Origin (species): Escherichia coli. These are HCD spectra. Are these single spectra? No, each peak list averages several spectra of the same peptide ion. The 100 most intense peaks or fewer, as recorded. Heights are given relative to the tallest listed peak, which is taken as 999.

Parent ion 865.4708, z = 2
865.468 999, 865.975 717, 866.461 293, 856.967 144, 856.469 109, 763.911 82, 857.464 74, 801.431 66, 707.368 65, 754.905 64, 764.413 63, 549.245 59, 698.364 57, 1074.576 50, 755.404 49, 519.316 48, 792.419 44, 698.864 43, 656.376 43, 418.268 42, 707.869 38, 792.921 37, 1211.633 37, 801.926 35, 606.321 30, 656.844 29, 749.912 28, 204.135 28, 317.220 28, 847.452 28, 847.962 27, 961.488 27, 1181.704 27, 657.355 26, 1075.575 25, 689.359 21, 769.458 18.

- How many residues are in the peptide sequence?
  The peptide is 15 residues long.

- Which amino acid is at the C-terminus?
  Lysine, written K.

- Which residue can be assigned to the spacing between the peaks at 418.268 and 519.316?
  Here the gap is 101.048, a match for threonine (T) with its residue mass of 101.048.

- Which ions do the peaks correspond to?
  204.135 → y2
317.220 → y3
418.268 → y4
519.316 → y5
656.376 → y6
769.458 → y7
1181.704 → y11
549.245 → b4
961.488 → b8
1074.576 → b9
1211.633 → b10
606.321 → b10^2
656.844 → b11^2
707.368 → b12^2
763.911 → b13^2
792.419 → b14^2
698.364 → b12-H2O^2
754.905 → b13-H2O^2
856.469 → parent-H2O^2
856.967 → parent-NH3^2
865.468 → parent^2
657.355 → b11^2 iso1
698.864 → b12-H2O^2 iso1
707.869 → b12^2 iso1
755.404 → b13-H2O^2 iso1
764.413 → b13^2 iso1
792.921 → b14^2 iso1
857.464 → parent-NH3^2 iso1
865.975 → parent^2 iso1
1075.575 → b9 iso1

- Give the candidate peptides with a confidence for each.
  YRNDKNGIIHTTIGK (near certain, 99%)

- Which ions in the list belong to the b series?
  b4, b8, b9, b10, b11, b12, b13 and b14.

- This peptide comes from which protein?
  Large ribosomal subunit protein uL1 (rplA, P0A7L0), residues 163 to 177.